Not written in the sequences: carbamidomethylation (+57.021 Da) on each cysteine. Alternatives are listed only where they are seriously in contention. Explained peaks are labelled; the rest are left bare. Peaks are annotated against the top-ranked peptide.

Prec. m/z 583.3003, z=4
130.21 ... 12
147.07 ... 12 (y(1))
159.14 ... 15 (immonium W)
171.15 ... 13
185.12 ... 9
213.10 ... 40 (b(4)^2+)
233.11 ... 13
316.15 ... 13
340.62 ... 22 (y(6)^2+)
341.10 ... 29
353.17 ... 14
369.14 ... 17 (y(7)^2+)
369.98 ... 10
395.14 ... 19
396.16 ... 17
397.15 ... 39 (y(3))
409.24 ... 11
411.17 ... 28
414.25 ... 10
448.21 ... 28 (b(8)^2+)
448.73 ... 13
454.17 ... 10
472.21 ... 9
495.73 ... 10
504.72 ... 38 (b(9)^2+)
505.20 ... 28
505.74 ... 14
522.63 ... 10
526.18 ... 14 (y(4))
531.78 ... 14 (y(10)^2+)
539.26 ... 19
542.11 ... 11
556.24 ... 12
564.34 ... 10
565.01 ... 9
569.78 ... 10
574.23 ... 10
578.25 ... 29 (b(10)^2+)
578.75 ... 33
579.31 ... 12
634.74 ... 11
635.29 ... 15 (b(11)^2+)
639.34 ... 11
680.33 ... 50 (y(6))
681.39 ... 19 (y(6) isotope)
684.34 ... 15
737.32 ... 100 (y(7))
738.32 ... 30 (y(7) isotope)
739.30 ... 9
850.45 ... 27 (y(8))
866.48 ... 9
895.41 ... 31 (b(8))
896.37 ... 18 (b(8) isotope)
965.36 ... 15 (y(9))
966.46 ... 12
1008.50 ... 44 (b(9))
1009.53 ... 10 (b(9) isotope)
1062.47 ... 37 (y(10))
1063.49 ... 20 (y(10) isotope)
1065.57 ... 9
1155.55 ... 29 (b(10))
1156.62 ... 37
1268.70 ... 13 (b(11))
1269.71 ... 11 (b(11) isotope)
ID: KGHTGVWELFIPDIGPGESYK
ID confidence: very strong
Could also be: -
Chemical formula: C109H160N26O31
Monoisotopic mass: 2329.1743 Da
Mass error: -0.9 ppm
Intensity explained: 58%
Bond coverage: 12 of 20
Precursor neutral mass: 2329.172 Da
Residues the ladder does not order: K1-T4, G5-E8, P16-G17, S19-Y20

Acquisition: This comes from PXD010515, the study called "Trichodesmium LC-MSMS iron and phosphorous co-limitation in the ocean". Material from Trichodesmium erythraeum IMS101 was analysed. The sample: strain: IMS101. For digestion, trypsin was used. For these measurements the instrument was Orbitrap Fusion. Fragments were measured at unit resolution, so match them within 0.5 m/z.